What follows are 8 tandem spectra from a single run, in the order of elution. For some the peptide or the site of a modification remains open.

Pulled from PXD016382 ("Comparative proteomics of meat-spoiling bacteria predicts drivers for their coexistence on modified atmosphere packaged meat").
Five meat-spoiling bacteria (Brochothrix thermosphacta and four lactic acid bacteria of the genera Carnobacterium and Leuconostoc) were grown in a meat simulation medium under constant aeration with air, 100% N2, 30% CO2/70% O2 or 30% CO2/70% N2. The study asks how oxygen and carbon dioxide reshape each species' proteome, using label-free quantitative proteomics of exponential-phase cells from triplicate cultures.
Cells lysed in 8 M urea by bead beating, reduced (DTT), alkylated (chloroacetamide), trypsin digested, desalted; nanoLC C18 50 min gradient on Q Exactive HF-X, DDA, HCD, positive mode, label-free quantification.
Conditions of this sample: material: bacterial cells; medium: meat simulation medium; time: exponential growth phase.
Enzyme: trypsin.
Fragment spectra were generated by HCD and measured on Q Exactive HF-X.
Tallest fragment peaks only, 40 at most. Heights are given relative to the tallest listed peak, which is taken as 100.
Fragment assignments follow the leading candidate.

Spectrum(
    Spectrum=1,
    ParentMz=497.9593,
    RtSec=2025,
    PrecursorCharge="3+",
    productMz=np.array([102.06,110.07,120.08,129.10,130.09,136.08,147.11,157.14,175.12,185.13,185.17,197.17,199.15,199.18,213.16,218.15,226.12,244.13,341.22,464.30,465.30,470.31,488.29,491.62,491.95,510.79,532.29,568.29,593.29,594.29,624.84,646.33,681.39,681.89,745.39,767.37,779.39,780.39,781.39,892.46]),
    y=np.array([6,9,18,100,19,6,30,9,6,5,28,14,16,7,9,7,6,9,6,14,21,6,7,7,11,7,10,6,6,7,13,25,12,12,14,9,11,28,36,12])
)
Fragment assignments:
ion	m/z
y(1)	147.11
y(2)	218.15
y(5)	532.29
y(6)	646.33
y(7)	745.39
y(8)	892.46
y(9)^2	510.79
y(10)^2	568.29
y(11)^2	624.84
y(12)^2	681.39
y(1)-H2O	129.10
y(1)-NH3	130.09
precursor-NH3^3	491.62
E immonium	102.06
F immonium	120.08
precursor-NH3^3 iso1	491.95
Top hit: KIIDKFVNGEQAK picked at isotope +2
Match confidence: very strong, 99%
Formula: C67H112N18O20; From protein: Endolytic murein transglycosylase (mltG, A0A1D2LB22); Neutral mass: 1490.856 Da (M+2 peak)

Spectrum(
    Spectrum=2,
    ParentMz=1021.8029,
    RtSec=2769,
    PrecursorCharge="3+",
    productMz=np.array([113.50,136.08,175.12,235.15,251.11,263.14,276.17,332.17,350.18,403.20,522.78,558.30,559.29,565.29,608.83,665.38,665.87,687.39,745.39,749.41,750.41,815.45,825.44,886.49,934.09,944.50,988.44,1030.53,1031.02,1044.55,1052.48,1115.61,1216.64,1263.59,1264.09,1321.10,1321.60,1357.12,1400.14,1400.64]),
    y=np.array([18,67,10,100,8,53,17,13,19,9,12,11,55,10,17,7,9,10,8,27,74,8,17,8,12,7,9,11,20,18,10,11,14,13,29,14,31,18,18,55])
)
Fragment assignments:
ion	m/z
y(1)	175.12
y(2)	276.17
y(5)	559.29
y(6)	687.39
y(7)	815.45
y(8)	886.49
y(10)	1044.55
y(10)^2	522.78
y(11)	1115.61
y(11)^2	558.30
y(12)	1216.64
y(12)^2	608.83
y(14)^2	745.39
b(2)	251.11
b(25)-H2O^2	1321.10
b(25)-NH3^2	1321.60
Y immonium	136.08
Top hit: YSAEYSDC[Carbamidomethyl]ADADIIC[Carbamidomethyl]ITAGTAQKPGETR
Match confidence: strong, 90%
Formula: C127H199N35O49S2; From protein: L-lactate dehydrogenase (ldhL, A0A2X0QLU9); Neutral mass: 3062.387 Da

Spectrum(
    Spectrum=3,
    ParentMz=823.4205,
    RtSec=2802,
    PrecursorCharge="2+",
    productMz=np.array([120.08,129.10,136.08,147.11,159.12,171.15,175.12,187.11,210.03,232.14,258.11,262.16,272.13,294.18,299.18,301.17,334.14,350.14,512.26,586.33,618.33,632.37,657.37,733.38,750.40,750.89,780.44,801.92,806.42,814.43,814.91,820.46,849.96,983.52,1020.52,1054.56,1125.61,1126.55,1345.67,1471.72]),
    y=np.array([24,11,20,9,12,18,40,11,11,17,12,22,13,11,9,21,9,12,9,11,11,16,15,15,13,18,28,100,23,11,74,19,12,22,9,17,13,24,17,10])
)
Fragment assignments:
ion	m/z
y(1)	147.11
y(6)	632.37
y(8)	820.46
y(9)	983.52
y(10)	1054.56
y(11)	1125.61
b(2)	187.11
y(1)-H2O	129.10
a(2)	159.12
F immonium	120.08
Y immonium	136.08
Top hit: SVFGEAAYSTPISSTK picked at isotope +1
Match confidence: strong, 90%
Formula: C73H113N17O26; Neutral mass: 1644.826 Da (M+1 peak)

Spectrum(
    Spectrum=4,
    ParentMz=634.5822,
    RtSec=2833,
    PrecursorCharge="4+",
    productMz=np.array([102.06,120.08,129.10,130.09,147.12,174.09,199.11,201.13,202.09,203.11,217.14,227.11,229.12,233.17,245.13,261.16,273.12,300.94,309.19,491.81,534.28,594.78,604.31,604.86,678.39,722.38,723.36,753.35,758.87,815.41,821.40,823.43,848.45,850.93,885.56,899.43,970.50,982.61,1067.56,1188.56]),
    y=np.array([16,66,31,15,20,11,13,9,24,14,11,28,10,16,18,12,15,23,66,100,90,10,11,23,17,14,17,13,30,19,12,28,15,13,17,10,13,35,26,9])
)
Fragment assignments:
ion	m/z
y(1)	147.12
y(8)	885.56
y(9)	982.61
y(9)^2	491.81
y(11)^2	604.86
y(12)^2	678.39
b(2)	261.16
y(1)-H2O	129.10
y(1)-NH3	130.09
a(2)	233.17
E immonium	102.06
F immonium	120.08
Top hit: LFKDSNEDTEFPEPPSVDVIKK picked at isotope +1
Match confidence: strong, 90%
Formula: C114H176N26O39; From protein: ABC transporter permease (BTBSAS_50134, A0A1D2LMK8); Neutral mass: 2534.300 Da (M+1 peak)

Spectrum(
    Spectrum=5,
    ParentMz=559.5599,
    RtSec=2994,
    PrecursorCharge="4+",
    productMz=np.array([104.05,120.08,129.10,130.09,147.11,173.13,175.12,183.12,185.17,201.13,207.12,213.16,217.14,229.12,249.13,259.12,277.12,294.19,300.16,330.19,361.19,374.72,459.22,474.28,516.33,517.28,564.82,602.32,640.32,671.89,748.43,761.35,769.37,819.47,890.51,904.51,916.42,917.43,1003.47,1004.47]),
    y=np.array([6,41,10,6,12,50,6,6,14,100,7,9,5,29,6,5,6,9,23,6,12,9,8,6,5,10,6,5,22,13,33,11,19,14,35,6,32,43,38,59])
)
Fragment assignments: no assignments
Top hit: unknown
Neutral mass: 2234.210 Da

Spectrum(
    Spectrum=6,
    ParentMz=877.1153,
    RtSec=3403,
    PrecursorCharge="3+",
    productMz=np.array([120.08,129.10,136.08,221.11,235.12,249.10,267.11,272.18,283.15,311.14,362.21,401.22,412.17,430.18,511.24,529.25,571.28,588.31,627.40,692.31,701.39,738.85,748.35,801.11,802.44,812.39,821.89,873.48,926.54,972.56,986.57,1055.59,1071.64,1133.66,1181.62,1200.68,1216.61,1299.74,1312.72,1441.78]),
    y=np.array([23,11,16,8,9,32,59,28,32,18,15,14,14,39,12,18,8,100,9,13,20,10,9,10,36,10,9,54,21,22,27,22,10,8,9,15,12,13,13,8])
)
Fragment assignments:
ion	m/z
y(3)	362.21
y(5)	588.31
y(6)	701.39
y(7)	802.44
y(8)	873.48
y(9)	986.57
b(2)	267.11
b(3)	430.18
b(4)	529.25
b(5)	692.31
y(1)-H2O	129.10
y(5)-NH3	571.28
b(2)-H2O	249.10
b(3)-H2O	412.17
b(4)-H2O	511.24
b(13)-H2O^2	812.39
F immonium	120.08
Y immonium	136.08
Top hit: EHYVYSDKELETFLATLPENTK picked at isotope +2
Match confidence: strong, 90%
Formula: C119H179N27O40; From protein: DNA gyrase subunit B (gyrB, A0A1D2L125); Neutral mass: 2628.324 Da (M+2 peak)

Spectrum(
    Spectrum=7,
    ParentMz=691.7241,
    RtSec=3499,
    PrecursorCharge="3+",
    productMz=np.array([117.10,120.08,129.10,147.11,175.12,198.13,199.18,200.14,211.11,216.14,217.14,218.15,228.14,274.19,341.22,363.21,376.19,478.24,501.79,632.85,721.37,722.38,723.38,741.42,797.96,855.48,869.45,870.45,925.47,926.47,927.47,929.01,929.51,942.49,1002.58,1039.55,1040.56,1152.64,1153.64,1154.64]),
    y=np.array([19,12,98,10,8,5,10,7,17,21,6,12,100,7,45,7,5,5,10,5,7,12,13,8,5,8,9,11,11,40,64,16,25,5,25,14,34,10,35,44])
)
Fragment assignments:
ion	m/z
y(1)	147.11
y(2)	218.15
y(9)	1002.58
y(9)^2	501.79
y(13)^2	741.42
y(14)^2	797.96
y(15)^2	855.48
y(16)^2	929.01
b(2)	216.14
b(3)	363.21
b(4)	478.24
b(8)	942.49
y(1)-H2O	129.10
y(2)-H2O	200.14
b(2)-H2O	198.13
b(6)-NH3	721.37
b(8)-NH3	925.47
F immonium	120.08
b(6)-NH3 iso1	722.38
b(8)-NH3 iso1	926.47
Top hit: SKFDIFGFKPFINEAIAK picked at isotope +1
Match confidence: strong, 90%
Formula: C101H150N22O25; From protein: DEAD-box ATP-dependent RNA helicase CshB (cshB, A0A1D2K914); Neutral mass: 2072.150 Da (M+1 peak)

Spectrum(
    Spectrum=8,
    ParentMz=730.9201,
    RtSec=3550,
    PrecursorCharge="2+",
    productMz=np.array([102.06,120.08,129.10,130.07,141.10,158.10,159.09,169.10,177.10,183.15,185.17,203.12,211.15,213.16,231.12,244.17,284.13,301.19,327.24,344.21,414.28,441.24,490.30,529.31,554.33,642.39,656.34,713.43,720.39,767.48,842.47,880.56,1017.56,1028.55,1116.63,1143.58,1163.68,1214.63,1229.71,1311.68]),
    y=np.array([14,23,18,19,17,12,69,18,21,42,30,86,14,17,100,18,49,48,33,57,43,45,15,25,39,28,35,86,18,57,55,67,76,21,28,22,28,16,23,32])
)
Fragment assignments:
ion	m/z
y(4)	490.30
y(9)	1017.56
y(10)	1116.63
y(11)	1229.71
b(2)	231.12
b(3)	344.21
y(1)-H2O	129.10
a(2)	203.12
E immonium	102.06
Top hit: MVLVGEEVIELTK picked at isotope +1
Match confidence: strong, 85%
Lower-ranked matches: none of these, very weak, 15%
Formula: C65H114N14O21S; From protein: DNA-binding response regulator (ykoG, A0A1D2KQA7); Neutral mass: 1459.826 Da (M+1 peak)